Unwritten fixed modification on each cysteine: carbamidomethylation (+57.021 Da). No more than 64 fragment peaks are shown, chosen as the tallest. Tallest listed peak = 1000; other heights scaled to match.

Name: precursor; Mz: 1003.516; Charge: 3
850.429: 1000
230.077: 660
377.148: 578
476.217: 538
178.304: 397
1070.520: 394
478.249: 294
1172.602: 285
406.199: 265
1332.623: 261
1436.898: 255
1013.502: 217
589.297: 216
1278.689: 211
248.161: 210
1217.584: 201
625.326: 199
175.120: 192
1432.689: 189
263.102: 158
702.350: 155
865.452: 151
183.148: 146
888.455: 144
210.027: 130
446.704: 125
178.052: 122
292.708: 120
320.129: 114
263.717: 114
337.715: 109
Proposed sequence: DNFVIIYELLDELVDFGYPQFTETK
P(correct): 90%
Modified residues: none; Bonds covered: 13 of 24; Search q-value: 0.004; Measured neutral mass: 3007.526 Da; Stretches of unproven order: D1-N2, I6-Y7, E8-V14, P19-Q20, T22-E23, T24-K25
Identified fragments: 248.161 -> y2, 478.249 -> y4, 625.326 -> y5, 850.429 -> y7, 1013.502 -> y8, 1070.520 -> y9, 1217.584 -> y10, 1332.623 -> y11, 230.077 -> b2, 377.148 -> b3, 476.217 -> b4, 589.297 -> b5, 865.452 -> b7, 263.102 -> int. DF, 406.199 -> int. IYE

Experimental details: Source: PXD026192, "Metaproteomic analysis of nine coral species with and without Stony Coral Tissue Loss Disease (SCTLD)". Sample conditions: organism: Diploria labyrinthiformis; material: coral nubbin (tissue with skeleton). The proteins underwent trypsin digestion. The mass spectrometer was Orbitrap Fusion Lumos.